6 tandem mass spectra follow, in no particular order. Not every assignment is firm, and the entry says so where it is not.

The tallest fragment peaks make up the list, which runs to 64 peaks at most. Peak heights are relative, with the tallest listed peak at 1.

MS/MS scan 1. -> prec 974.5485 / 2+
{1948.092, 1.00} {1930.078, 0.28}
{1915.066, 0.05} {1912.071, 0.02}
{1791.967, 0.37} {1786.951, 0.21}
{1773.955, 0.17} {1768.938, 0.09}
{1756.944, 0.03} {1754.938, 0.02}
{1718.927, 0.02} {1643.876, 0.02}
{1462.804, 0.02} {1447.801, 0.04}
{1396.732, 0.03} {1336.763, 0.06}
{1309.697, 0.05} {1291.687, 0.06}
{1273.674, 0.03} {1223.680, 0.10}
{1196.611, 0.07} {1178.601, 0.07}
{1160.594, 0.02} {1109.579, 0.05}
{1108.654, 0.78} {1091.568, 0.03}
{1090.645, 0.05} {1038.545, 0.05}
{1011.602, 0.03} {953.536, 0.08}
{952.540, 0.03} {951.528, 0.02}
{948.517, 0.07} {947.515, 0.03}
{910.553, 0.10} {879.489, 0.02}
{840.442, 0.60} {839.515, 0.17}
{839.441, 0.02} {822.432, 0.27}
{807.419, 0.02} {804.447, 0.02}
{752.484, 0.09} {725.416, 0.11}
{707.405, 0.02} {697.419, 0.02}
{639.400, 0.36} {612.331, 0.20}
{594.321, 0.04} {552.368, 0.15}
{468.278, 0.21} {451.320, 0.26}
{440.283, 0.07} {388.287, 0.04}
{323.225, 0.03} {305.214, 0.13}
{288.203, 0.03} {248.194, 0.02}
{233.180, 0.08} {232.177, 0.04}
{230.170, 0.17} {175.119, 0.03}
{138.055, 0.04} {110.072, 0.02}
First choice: unknown

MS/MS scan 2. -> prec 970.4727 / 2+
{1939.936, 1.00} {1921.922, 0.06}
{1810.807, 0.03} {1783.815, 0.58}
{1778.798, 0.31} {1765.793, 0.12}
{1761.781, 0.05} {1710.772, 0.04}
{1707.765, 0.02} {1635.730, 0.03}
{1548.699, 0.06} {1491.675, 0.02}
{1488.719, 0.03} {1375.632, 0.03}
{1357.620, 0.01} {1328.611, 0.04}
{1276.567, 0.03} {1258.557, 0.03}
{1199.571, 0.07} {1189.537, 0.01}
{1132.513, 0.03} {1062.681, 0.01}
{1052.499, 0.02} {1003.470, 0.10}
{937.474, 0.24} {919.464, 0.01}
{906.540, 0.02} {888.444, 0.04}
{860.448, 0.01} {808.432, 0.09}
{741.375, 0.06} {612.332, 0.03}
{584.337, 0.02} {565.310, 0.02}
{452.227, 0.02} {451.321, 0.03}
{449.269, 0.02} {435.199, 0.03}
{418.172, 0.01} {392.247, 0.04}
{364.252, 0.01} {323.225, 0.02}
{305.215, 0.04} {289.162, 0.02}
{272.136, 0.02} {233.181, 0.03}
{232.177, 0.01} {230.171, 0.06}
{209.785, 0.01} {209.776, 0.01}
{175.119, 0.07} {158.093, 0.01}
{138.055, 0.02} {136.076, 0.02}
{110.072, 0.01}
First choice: [TMTpro]-SGYEFDEGSVIYNR [99%]
Error: +1.3 ppm; Protein: ATP synthase subunit gamma (ATP5F1C, A0A9F2R707); Residues: 152-165; Peptide ends: one end was not made by the enzyme
Marked peaks: 1939.936 p; 937.474 y8; 1003.470 b6; 808.432 y7; 175.119 y1; 1199.571 y10; 741.375 b4; 1548.699 y13; 392.247 b1; 305.215 whole tag; 888.444 b5; 1328.611 y11; 1276.567 b9; 1132.513 b7; 612.332 b3; 435.199 y3-NH3; 1258.557 b9-H2O; 1488.719 b11; 1375.632 b10; 452.227 y3; 272.136 y2-NH3; 1052.499 y9; 136.076 imm Y; 449.269 b2; 565.310 y4; 1491.675 y12; 584.337 a3; 289.162 y2; 1357.620 b10-H2O; 919.464 y8-H2O; 364.252 a1; 158.093 y1-NH3; 1189.537 b8; 860.448 a5

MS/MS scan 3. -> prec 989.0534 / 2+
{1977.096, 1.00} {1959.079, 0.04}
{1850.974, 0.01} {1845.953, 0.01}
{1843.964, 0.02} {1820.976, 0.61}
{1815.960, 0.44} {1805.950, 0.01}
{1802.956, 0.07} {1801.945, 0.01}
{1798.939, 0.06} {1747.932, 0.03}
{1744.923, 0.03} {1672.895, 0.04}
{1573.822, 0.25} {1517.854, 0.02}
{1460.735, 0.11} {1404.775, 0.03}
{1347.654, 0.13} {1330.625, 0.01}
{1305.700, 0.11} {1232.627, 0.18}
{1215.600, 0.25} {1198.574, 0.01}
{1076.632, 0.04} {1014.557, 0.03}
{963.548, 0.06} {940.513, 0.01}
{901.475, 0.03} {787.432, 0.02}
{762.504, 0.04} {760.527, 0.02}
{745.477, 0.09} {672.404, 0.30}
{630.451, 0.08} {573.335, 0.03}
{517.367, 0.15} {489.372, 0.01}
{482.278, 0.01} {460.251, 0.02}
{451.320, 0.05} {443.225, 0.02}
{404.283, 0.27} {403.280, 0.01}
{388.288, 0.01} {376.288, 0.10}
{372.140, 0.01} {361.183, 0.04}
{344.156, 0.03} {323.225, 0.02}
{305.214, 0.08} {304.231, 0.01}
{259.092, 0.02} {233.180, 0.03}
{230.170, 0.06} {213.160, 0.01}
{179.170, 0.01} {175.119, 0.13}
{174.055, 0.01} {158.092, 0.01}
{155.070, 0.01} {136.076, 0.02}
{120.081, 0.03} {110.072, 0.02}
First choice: [TMTpro]-VLIDW[Dioxidation]INDVLVGER [90%]
Error: +1.0 ppm; Protein: Alpha-parvin isoform X1 (PARVA, A0A9F2NBP6); Residues: 100-113
Marked peaks: 1977.096 p; 672.404 y6; 404.283 b1; 1573.822 y13; 1215.600 y10-NH3; 1232.627 y10; 517.367 b2; 1347.654 y11; 175.119 y1; 1460.735 y12; 1305.700 b8; 376.288 a1; 745.477 b4; 305.214 whole tag; 630.451 b3; 963.548 b5; 1076.632 b6; 361.183 y3; 573.335 y5; 901.475 y8; 1014.557 y9; 1404.775 b9; 344.156 y3-NH3; 1517.854 b10; 460.251 y4; 787.432 y7; 443.225 y4-NH3; 1330.625 y11-NH3; 489.372 a2; 213.160 internal-VL; 158.092 y1-NH3

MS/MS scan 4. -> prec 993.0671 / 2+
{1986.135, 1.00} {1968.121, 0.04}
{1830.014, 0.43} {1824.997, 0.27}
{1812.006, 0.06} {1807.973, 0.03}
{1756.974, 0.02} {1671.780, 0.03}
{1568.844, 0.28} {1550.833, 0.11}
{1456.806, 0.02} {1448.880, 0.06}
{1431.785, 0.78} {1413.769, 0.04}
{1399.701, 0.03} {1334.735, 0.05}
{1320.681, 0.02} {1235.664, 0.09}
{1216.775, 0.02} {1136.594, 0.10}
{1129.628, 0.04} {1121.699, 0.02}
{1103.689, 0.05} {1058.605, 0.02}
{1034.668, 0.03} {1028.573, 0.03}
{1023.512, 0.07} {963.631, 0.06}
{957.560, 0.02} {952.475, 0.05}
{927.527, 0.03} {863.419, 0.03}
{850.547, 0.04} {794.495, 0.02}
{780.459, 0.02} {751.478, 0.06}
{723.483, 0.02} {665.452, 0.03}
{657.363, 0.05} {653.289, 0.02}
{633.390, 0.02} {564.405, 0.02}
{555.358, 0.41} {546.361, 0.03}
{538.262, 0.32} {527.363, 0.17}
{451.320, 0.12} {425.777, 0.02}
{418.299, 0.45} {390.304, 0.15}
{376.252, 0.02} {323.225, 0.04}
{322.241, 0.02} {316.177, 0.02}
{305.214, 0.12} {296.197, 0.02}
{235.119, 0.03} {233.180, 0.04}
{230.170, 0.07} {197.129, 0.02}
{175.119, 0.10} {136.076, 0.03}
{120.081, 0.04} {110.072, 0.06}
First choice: [TMTpro]-AGLSFFTYETLK[TMTpro] [90%]
Error: +1.5 ppm; Protein: Mitochondrial coenzyme A transporter SLC25A42 (SLC25A42, A0A9F5IGT3); Residues: 205-216; Peptide ends: one end was not made by the enzyme
Marked peaks: 305.214 whole tag; 451.320 y1; 1334.735 y8-H2O; 120.081 imm F; 546.361 b3; 665.452 y3; 927.527 b6; 136.076 imm Y; 1028.573 b7; 376.252 b1; 564.405 y2; 794.495 y4; 1320.681 b9; 633.390 b4; 1058.605 y6; 957.560 y5; 780.459 b5

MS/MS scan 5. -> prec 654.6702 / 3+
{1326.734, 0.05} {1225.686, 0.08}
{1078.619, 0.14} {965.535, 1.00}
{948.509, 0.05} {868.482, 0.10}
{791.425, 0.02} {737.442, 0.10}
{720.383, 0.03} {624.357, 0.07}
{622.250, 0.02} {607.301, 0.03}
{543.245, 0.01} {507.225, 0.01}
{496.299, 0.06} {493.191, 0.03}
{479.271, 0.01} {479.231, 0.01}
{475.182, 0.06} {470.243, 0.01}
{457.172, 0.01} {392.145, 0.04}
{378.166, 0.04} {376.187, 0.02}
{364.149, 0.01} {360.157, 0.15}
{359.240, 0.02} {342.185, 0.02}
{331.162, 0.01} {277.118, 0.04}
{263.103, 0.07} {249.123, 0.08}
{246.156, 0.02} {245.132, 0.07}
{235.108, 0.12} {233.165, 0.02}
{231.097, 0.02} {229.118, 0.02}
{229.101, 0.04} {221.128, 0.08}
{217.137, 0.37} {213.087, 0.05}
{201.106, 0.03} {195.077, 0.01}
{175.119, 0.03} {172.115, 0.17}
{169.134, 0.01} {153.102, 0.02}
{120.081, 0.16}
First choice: MLDFETFLPMLQHIAR [99%]
Error: -0.8 ppm; Protein: Calglandulin (MYL4, A0A9F2NPL7); Residues: 106-121
Marked peaks: 965.535 y8; 217.137 a2; 120.081 imm F; 360.157 b3; 1078.619 y9; 235.108 internal-DF-CO; 737.442 y6; 868.482 y7; 249.123 internal-TF; 221.128 internal-TF-CO; 1225.686 y10; 263.103 internal-DF; 245.132 b2; 624.357 y5; 496.299 y4; 213.087 internal-ET-H2O; 948.509 y8-NH3; 1326.734 y11; 378.166 internal-FET; 277.118 internal-FE; 229.101 internal-PM; 392.145 internal-DFE; 201.106 internal-PM-CO; 493.191 internal-DFET; 720.383 internal-PMLQHI; 175.119 y1; 607.301 internal-PMLQH; 246.156 y2; 229.118 internal-LD; 359.240 y3; 342.185 internal-LPM; 376.187 internal-LDF; 231.097 internal-ET; 507.225 b4; 479.271 y4-NH3; 479.231 a4; 470.243 internal-PMLQ

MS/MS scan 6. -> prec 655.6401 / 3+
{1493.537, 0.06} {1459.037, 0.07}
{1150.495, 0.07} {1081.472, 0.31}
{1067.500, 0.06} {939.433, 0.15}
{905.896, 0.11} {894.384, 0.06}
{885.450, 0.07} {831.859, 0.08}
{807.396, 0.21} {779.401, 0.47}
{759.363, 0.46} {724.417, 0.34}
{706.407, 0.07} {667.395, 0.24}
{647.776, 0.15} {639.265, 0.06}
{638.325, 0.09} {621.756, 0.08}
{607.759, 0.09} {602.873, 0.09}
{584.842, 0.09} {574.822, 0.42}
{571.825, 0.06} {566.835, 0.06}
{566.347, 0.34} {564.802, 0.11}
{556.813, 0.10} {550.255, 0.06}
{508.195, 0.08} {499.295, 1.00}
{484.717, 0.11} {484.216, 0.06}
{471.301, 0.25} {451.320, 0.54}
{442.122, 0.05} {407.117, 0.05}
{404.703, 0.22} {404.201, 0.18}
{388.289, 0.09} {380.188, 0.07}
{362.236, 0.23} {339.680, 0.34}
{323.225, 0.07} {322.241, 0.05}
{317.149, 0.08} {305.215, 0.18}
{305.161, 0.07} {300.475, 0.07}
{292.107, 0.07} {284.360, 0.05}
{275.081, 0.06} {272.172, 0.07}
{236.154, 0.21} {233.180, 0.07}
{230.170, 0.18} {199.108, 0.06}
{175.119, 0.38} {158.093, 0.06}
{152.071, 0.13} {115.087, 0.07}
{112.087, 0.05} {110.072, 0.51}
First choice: not identified

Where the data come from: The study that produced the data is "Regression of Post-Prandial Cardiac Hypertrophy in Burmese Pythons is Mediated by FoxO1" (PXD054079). Organism of origin: Python bivittatus. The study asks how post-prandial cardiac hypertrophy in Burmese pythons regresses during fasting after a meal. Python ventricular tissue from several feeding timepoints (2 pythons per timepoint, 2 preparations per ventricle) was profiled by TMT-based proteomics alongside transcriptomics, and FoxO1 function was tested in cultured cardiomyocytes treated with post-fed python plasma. The peptides result from digestion with trypsin. Spectrometer: Q Exactive HF-X. Multiply charged fragments may be listed at their singly charged m/z, since the data were charge-deconvoluted.